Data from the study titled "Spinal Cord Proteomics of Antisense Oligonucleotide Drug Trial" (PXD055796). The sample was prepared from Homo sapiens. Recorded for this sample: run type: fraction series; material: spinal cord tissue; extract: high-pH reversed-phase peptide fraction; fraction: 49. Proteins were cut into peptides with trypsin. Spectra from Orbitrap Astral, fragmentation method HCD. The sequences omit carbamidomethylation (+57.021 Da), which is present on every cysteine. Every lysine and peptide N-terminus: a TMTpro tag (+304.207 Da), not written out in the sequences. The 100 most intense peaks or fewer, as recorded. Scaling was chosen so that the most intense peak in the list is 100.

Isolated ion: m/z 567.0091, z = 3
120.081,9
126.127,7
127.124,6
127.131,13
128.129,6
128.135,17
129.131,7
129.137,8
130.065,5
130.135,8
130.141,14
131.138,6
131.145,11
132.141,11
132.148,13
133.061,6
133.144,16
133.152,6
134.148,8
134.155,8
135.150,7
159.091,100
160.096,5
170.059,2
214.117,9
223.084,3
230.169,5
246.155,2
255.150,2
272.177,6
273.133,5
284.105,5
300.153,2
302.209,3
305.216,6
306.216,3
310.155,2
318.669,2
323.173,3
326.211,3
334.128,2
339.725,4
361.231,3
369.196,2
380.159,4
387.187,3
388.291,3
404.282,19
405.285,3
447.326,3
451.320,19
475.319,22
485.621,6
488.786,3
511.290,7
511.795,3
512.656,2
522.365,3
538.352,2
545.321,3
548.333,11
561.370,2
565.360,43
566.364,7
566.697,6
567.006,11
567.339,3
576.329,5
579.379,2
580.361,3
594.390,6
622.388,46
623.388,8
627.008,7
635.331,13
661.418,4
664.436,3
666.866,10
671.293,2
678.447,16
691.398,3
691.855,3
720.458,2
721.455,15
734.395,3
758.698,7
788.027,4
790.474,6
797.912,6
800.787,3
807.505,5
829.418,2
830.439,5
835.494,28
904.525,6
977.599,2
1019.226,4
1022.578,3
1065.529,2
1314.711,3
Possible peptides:
1) VAFVNWINK, 0.99
Modifications: only the fixed ones; Molecular formula: C69[13C]14H129N15[15N]4O18; Calculated mass: 1698.0114 Da; Error: -3.5 ppm; Intensity explained: 72%; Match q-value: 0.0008; Measured neutral mass: 1698.005 Da
Marked peaks:
* 120.081 = imm. F
* 126.127 = reporter ion
* 127.124 = reporter ion
* 127.131 = reporter ion
* 128.129 = reporter ion
* 128.135 = reporter ion
* 129.131 = reporter ion
* 129.137 = reporter ion
* 130.135 = reporter ion
* 130.141 = reporter ion
* 131.138 = reporter ion
* 131.145 = reporter ion
* 132.141 = reporter ion
* 132.148 = reporter ion
* 133.144 = reporter ion
* 133.152 = reporter ion
* 134.148 = reporter ion
* 134.155 = reporter ion
* 135.150 = reporter ion
* 159.091 = imm. W
* 160.096 = imm. W 13C
* 214.117 = VN internal
* 305.216 = whole tag
* 339.725 = y3^2
* 404.282 = b1
* 405.285 = b1 13C
* 447.326 = a2
* 451.320 = y1
* 475.319 = b2
* 548.333 = y2-NH3
* 565.360 = y2
* 566.364 = y2 13C
* 567.006 = p^3
* 567.339 = p^3 13C
* 594.390 = a3
* 622.388 = b3
* 623.388 = b3 13C
* 661.418 = y3-NH3
* 678.447 = y3
* 721.455 = b4
* 807.505 = a5
* 835.494 = b5